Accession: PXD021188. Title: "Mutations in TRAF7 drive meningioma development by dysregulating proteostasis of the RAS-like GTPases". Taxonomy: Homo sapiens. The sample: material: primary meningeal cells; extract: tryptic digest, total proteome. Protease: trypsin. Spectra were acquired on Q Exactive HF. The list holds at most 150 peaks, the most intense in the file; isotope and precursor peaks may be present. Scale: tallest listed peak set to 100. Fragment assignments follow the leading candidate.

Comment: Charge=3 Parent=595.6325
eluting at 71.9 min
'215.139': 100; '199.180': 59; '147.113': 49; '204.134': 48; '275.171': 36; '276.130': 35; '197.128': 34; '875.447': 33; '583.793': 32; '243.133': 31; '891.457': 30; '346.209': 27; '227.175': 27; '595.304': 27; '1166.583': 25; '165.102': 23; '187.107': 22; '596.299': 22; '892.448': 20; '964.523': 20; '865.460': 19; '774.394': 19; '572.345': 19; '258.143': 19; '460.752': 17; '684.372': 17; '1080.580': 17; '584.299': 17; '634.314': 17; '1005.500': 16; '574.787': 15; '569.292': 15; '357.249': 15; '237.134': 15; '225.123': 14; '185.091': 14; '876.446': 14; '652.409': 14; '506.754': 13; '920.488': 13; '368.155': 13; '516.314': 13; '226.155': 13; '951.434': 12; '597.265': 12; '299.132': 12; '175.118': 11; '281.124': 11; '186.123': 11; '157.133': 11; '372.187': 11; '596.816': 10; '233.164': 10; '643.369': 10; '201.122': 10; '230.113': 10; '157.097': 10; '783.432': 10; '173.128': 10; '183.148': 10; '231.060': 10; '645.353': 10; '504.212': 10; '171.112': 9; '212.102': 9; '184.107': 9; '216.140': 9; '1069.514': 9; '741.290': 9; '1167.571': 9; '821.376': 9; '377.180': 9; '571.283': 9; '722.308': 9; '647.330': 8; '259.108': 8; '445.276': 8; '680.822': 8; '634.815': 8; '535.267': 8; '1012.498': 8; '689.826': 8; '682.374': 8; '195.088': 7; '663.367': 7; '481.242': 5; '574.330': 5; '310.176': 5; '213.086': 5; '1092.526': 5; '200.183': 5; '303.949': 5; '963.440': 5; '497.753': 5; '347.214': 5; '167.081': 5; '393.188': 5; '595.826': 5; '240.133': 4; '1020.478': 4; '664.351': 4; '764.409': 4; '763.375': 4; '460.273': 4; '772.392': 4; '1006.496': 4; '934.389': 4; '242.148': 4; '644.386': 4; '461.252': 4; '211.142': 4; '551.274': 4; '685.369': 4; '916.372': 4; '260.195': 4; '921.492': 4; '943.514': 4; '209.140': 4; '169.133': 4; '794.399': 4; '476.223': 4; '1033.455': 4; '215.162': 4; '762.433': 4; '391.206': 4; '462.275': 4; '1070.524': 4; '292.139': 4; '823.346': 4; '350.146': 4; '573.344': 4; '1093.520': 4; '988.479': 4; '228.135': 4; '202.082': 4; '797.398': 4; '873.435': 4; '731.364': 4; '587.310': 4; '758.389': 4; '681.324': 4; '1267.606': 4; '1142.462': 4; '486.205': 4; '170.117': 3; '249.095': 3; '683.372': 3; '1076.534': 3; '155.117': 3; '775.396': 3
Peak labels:
  147.113 y1 +K
  204.134 y2 +G
  275.171 y3 +A
  346.209 y4 +A
  445.276 y5 +V
  516.314 y6 +A
  645.353 y7 +E
  774.394 y8 +E
  875.447 y9 +T
  1012.498 y10 +H
  506.754 y10^2
  1069.514 y11 +G
  535.267 y11^2
  1166.583 y12 +P
  583.793 y12^2
  1267.606 y13 +T
  634.314 y13^2
  243.133 b2 +EL
  186.123 y2-18
  187.107 y2-17
  258.143 y3-17
  497.753 y10-18^2
  574.787 y12-18^2
  689.826 y14-17^2
  763.375 y15-17^2
  225.123 b2-18
  372.187 b3-18
  215.139 a2
  171.112 internal AV
  195.088 internal GH
  212.102 internal QT-18
  230.113 internal QT
  242.148 internal AVA
  292.139 internal PGH
  350.146 internal HTE-18
  368.155 internal HTE
  377.180 internal FQT
  393.188 internal TPGH
  216.140 a2 M+1
  347.214 y4 M+1
  584.299 y12^2 M+1
  634.815 y13^2 M+1
  775.396 y8 M+1
  876.446 y9 M+1
  1070.524 y11 M+1
Candidate peptides: {"ELFQTPGHTEEAVAAGK": 0.99}
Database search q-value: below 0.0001 | Organism: Homo sapiens | Observed mass: 1783.876 Da | Order not shown by the fragments: E1-L2, F3-Q4